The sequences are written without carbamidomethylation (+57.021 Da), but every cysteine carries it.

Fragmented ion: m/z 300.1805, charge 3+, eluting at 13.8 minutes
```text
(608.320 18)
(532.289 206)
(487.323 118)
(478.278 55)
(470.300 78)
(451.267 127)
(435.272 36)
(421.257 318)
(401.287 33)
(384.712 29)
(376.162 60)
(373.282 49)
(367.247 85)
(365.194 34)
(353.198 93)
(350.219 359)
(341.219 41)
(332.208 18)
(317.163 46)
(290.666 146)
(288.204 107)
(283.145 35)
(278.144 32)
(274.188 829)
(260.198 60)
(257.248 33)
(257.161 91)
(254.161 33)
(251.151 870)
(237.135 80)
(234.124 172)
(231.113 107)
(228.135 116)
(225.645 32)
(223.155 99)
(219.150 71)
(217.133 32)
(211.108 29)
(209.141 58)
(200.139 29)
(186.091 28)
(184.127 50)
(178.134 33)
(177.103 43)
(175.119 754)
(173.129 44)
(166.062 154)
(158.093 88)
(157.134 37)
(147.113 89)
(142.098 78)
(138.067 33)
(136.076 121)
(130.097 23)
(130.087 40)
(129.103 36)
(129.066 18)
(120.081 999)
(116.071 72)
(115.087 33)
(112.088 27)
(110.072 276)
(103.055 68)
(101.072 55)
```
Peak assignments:
101.072	imm Q
110.072	imm H
112.088	imm R-NH3
120.081	imm F
158.093	y1-NH3
175.119	y1
200.139	internal-VQ-CO
209.141	internal-HV-CO
223.155	a2
228.135	internal-VQ
237.135	internal-HV
251.151	b2
257.161	y2-NH3
274.188	y2
332.208	b3-H2O
350.219	b3
365.194	internal-HVQ
384.712	y6-NH3^2
421.257	y3
478.278	b4
532.289	y4-NH3
608.320	b5-NH3
Plausible peptides: {"LHVQFVR": "95%"}
Chemical formula: C42H67N13O9
Calculated mass: 897.5185 Da
Share of listed intensity explained: 67%
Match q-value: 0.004
Protein match: V-type proton ATPase subunit a, putative (PF3D7_0806800, Q8IAQ8)
Position in protein: 104-110
Taxon: Plasmodium falciparum
Precursor neutral mass: 897.520 Da

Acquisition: Species: Plasmodium falciparum 3D7. Protease for the digest: trypsin. The mass spectrometer used for acquisition was Q Exactive Plus.